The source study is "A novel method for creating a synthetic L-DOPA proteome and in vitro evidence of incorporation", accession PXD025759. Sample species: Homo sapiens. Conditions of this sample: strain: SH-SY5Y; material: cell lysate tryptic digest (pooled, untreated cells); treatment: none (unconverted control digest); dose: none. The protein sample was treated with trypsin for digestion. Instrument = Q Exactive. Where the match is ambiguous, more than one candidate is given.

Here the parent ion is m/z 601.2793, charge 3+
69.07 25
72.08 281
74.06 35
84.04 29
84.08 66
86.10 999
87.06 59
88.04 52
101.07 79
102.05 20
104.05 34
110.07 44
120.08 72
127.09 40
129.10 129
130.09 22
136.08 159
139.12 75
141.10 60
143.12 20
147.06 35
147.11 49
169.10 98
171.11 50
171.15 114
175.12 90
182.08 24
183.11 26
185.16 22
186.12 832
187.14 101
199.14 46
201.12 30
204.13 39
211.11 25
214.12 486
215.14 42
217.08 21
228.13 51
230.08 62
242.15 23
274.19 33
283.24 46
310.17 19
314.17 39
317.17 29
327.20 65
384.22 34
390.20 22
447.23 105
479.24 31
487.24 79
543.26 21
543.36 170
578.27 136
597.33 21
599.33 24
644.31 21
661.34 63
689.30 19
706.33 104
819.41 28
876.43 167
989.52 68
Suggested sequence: ITDNMFC(+71.04)AGYKPGEGK
ID confidence: 90%
Also possible: n/a
Explained intensity: 48% | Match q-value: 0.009 | Observed mass: 1800.816 Da
Annotation: 147.11: y1; 74.06: y1²⁺; 204.13: y2; 390.20: y4; 487.24: y5; 215.14: b2; 129.10: y1-H2O; 130.09: y1-NH3; 186.12: y2-H2O; 597.33: y6-H2O; 187.14: a2; 84.04: immonium E-H2O; 84.08: immonium K-NH3; 86.10: immonium L/I; 87.06: immonium N; 88.04: immonium D; 102.05: immonium E; 104.05: immonium M; 120.08: immonium F; 136.08: immonium Y
Looks chimeric with: NVIGLQMGTNR/2 at m/z 601.82, with 175.12: y1; 214.12: b2; 327.20: b3; 384.22: b4; 447.23: y4; 578.27: y5; 706.33: y6; 819.41: y7; 876.43: y8; 989.52: y9